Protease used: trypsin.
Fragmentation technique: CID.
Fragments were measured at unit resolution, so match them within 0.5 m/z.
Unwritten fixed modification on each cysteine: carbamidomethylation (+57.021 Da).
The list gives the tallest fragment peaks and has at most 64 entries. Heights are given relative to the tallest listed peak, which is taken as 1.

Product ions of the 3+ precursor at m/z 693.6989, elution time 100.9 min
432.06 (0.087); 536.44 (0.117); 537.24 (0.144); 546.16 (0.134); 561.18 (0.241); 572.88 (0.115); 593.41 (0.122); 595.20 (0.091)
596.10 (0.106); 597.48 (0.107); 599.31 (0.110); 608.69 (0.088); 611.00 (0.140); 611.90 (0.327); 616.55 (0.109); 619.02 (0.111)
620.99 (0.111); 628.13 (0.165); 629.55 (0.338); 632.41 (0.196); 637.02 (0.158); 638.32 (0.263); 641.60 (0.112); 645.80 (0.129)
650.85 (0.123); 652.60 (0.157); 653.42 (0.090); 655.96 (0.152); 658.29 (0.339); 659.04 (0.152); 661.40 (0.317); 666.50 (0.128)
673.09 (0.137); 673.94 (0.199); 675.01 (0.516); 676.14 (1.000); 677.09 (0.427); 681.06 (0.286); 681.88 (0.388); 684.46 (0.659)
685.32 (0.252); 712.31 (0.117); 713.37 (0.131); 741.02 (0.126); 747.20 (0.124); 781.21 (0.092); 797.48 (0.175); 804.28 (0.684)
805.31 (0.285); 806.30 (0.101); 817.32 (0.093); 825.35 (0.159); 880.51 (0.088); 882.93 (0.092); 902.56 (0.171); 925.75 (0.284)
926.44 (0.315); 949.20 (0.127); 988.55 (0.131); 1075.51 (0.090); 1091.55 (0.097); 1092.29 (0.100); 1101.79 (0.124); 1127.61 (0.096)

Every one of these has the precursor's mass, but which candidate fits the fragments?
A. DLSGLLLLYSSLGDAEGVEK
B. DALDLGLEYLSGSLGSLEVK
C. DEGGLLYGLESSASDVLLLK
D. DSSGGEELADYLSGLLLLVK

Option A: DLSGLLLLYSSLGDAEGVEK. b and y ions with a match: 18 for A, 1 for B, 4 for C and 1 for D.

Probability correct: 0.99
Marked peaks: 432.06 [y(4)], 561.18 [y(5)], 632.41 [y(6)], 747.20 [y(7)], 804.28 [y(8)], 1091.55 [y(11)], 546.16 [y(11)^2], 684.46 [y(13)^2], 741.02 [y(14)^2], 926.44 [y(18)^2], 599.31 [b(6)], 712.31 [b(7)], 825.35 [b(8)], 988.55 [b(9)], 1075.51 [b(10)], 638.32 [b(12)^2], 902.56 [b(18)^2], 629.55 [b(12)-18^2], 797.48 [y(15)^2 or a(8)], 805.31 [y(8) M+1]